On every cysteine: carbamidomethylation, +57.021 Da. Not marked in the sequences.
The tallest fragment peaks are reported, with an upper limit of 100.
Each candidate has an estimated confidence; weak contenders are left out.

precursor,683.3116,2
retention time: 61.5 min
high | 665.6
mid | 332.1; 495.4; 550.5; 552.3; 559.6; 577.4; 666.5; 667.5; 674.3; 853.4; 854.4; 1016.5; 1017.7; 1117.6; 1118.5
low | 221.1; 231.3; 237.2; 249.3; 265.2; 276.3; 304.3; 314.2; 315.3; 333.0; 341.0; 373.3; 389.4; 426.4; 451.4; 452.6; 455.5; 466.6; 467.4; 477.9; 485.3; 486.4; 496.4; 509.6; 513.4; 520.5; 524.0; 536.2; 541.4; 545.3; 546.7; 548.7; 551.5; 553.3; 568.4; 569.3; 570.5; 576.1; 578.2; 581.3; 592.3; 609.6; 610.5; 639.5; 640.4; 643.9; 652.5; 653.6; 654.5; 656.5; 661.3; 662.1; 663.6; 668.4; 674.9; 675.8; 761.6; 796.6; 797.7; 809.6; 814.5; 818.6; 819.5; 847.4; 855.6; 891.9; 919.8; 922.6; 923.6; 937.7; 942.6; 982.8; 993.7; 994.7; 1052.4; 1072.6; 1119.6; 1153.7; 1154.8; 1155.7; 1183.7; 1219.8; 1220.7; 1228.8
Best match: FTTYGEDYIEK
Conf.: high
Other candidates: none
Formula: C63H88N12O22
Monoisotopic mass: 1364.6136 Da
Precursor mass error: -3.6 ppm
Explained intensity: 46%
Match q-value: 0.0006
From protein: Lipoprotein (MXAN_7333, Q1CVX7)
Residues: 32-42
Organism: Myxococcus xanthus
Precursor neutral mass: 1364.609 Da
Annotated peaks:
* 853.4 = y7
* 550.5 = y9-H2O^2+
* 1117.6 = y9
* 1016.5 = y8
* 1118.5 = y9 isotope
* 854.4 = y7 isotope
* 674.3 = precursor-H2O^2+
* 559.6 = y9^2+
* 1017.7 = y8 isotope
* 332.1 = b3-H2O
* 552.3 = y4 or b5-H2O
* 495.4 = b4-H2O
* 796.6 = y6
* 249.3 = b2
* 485.3 = a4
* 797.7 = y6 isotope
* 276.3 = y2
* 814.5 = b7
* 1072.6 = b9-H2O
* 231.3 = b2-H2O
* 496.4 = b4-H2O isotope
* 389.4 = y3

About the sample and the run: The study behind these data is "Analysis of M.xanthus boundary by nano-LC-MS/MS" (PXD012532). The sample is from Myxococcus xanthus DK 1622. Sample details: strain: DK1622; material: colony cells from interaction zone; medium: CTT agar (1.5%); pairing: wild type with wild type (non-boundary); genotype: wild type. Digested with trypsin. The measurements used LTQ Orbitrap Velos as the mass spectrometer and CID for fragmentation. Expect fragment mass errors of up to 0.5 m/z.